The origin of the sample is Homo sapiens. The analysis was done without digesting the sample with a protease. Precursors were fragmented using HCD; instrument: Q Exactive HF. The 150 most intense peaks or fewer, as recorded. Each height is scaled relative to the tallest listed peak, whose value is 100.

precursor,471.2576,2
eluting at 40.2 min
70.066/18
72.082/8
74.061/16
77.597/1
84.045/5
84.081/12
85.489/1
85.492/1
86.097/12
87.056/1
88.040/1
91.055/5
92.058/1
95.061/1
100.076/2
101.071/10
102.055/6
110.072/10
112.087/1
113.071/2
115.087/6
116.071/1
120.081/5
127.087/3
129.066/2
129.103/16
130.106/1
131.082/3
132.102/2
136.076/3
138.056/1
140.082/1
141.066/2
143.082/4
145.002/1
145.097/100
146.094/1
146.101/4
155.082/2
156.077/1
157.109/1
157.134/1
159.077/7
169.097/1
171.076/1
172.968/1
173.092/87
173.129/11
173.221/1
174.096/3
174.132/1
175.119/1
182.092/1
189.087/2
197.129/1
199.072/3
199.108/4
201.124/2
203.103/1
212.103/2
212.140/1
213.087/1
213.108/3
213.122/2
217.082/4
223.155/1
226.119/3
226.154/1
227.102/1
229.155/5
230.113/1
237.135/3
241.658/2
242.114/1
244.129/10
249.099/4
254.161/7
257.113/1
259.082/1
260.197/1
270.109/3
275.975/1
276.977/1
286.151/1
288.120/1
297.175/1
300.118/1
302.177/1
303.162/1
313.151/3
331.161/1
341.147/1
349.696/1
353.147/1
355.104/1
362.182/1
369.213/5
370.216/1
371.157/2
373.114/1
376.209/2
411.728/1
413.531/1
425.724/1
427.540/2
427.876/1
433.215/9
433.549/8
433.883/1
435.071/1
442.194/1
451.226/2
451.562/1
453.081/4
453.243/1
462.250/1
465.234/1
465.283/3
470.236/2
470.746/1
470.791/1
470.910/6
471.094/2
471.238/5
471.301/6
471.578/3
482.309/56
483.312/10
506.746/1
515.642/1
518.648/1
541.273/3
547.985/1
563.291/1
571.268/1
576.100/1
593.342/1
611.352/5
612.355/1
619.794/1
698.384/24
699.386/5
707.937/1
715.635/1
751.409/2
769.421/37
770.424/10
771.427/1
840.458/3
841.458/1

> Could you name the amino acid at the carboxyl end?
L/I = leucine or isoleucine.

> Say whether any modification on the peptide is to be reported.
No, nothing to report.

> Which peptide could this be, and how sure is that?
{"TAASEPRPL": "very high"}

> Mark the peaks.
imm. P 70.066
a1+ 74.061
imm. E-H2O 84.045
imm. L/I 86.097
imm. E 102.055
imm. R-NH3 112.087
int. AA-CO 115.087
int. AS-CO 131.082
y1+ 132.102
int. AS-H2O 141.066
int. AA 143.082
a2+ 145.097
a2+ M+1 146.101
b2-H2O+ 155.082
int. AS 159.077
b2+ 173.092
b2+ M+1 174.096
int. SE-CO 189.087
int. SE-H2O 199.072
int. EP-CO 199.108
int. AAS-H2O 212.103
int. SE 217.082
b3-H2O+ 226.119
int. EP 227.102
y2+ 229.155
int. AAS 230.113
y4++ 241.658
b3+ 244.129
int. PR 254.161
int. ASE-H2O 270.109
int. ASE 288.120
y5-H2O++ 297.175
b4-H2O+ 313.151
b4+ 331.161
y6++ 349.696
y7-H2O++ 376.209
y8-H2O++ 411.728
b5-H2O+ 442.194
prec-H2O++ 462.250
y4-NH3+ 465.283
int. SEPR 470.236
y4+ 482.309
y4+ M+1 483.312
y5-H2O+ 593.342
y5+ 611.352
y5+ M+1 612.355
y6+ 698.384
y6+ M+1 699.386
y7-H2O+ 751.409
y7+ 769.421
y7+ M+1 770.424
y7+ M+2 771.427
y8+ 840.458
y8+ M+1 841.458

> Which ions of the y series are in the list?
y1, y2, y4, y5, y6, y7 and y8.